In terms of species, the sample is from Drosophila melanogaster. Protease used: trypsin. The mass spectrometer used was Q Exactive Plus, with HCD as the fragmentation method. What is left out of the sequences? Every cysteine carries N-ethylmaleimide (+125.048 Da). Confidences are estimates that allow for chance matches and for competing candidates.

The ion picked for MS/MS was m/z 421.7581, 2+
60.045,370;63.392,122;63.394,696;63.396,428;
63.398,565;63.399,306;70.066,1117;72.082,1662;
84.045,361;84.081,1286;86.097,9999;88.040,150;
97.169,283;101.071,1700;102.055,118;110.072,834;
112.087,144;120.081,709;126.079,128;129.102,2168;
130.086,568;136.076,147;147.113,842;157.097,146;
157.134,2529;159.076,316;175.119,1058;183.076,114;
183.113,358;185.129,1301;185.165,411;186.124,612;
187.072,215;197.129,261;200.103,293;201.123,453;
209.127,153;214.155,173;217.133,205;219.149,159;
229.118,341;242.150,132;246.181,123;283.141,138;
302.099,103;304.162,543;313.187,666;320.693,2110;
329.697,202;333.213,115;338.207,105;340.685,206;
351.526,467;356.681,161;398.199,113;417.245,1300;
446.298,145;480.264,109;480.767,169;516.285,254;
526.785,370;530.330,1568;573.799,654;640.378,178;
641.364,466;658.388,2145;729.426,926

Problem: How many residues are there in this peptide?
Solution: Residues: 7.

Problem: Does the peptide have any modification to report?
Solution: No, none to report.

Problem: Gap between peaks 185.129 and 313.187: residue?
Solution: It works out to 128.058, which fits glutamine (Q) (residue mass 128.059).

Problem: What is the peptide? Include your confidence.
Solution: LAQIIER
ID confidence: 0.98

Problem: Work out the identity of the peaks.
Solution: {"y1": 175.119, "y2": 304.162, "y3": 417.245, "y4": 530.330, "y5": 658.388, "y5++": 329.697, "y6": 729.426, "b2": 185.129, "b3": 313.187, "y5-H2O": 640.378, "y5-NH3": 641.364, "y5-H2O++": 320.693, "a2": 157.134, "internal-AQ": 200.103, "internal-QI-CO": 214.155, "internal-QI": 242.150, "E-H2O immonium": 84.045, "L/I immonium": 86.097, "Q immonium": 101.071, "E immonium": 102.055, "R-NH3 immonium": 112.087}

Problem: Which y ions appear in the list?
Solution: y1, y2, y3, y4, y5 and y6.

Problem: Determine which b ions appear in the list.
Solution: b2 and b3.

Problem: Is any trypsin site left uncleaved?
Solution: None.